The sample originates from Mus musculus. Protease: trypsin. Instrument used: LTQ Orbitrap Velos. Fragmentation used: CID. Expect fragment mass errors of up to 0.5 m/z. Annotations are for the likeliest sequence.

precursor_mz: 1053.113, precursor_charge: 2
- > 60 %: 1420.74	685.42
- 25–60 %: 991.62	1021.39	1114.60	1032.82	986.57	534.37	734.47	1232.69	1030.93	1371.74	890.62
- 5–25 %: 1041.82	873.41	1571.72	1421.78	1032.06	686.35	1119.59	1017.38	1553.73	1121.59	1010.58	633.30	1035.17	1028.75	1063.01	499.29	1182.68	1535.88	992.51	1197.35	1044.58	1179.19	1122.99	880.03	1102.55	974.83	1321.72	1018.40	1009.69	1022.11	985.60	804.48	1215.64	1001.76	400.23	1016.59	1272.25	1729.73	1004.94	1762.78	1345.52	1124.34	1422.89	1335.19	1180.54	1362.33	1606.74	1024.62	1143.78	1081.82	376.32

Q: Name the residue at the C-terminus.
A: Lysine [K].

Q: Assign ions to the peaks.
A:
376.32,y1
400.23,b2
499.29,b3
534.37,y3
633.30,y4
685.42,b5
686.35,b5 13C
734.47,y5
873.41,b7
890.62,y7
986.57,b8
991.62,y8
992.51,y8 13C
1114.60,b9
1119.59,y9
1215.64,b10
1232.69,y10
1371.74,b12
1420.74,y12
1421.78,y12 13C
1535.88,y13
1571.72,b14
1606.74,y14

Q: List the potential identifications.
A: [+229.1629]-LGVADGMLQTGVTVGTK[+229.1629]
Estimated probability: 99%

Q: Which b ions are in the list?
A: b2, b3, b5, b7, b8, b9, b10, b12 and b14.

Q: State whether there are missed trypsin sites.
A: The peptide contains none.

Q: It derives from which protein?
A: NAD(P)H oxidoreductase RTN4IP1, mitochondrial (Rtn4ip1, Q924D0), residues 311 to 327.

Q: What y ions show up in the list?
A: y1, y3, y4, y5, y7, y8, y9, y10, y12, y13 and y14.